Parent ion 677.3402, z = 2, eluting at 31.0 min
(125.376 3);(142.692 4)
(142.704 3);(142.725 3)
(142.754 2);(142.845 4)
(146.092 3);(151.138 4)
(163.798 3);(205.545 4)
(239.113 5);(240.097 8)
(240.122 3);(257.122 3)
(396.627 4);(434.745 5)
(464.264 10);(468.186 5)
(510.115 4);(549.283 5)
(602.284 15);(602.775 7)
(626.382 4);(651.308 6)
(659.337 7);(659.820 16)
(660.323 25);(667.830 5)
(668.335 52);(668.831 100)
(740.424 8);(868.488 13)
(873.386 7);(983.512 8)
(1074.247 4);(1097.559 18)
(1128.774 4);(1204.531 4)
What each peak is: 151.14 = y_1, 464.26 = y_4, 626.38 = y_5, 740.42 = y_6, 868.49 = y_7, 434.75 = y_7^2, 983.51 = y_8, 1097.56 = y_9, 549.28 = y_9^2, 257.12 = b_2, 602.28 = b_10^2, 239.11 = b_2-H2O, 240.10 = b_2-NH3, 468.19 = b_4-H2O, 873.39 = b_7-NH3, 668.34 = precursor-H2O^2, 668.83 = precursor-NH3^2
Best match: QQNDQNR(+6)PSEK(+4)
Confidence: firm
Mass error: -1.4 ppm; Cleavages seen: 7 of 10; Protein match: Nuclear speckle splicing regulatory protein 1 (NSRP1, Q9H0G5); Location: 397-407; Measured neutral mass: 1352.666 Da

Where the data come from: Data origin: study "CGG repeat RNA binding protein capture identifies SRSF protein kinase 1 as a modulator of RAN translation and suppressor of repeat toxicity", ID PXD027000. The sample derives from Homo sapiens. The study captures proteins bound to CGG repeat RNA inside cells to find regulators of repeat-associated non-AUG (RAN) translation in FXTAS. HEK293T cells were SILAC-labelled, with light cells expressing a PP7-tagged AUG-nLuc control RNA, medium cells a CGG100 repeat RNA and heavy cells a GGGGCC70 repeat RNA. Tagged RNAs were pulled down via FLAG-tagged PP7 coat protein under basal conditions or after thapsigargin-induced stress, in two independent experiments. Conditions of this sample: strain: HEK293T; material: cells; extract: FLAG pull-down of PP7-tagged RNA. Protein digestion was performed with trypsin. Fragmentation: HCD; instrument: Orbitrap Fusion.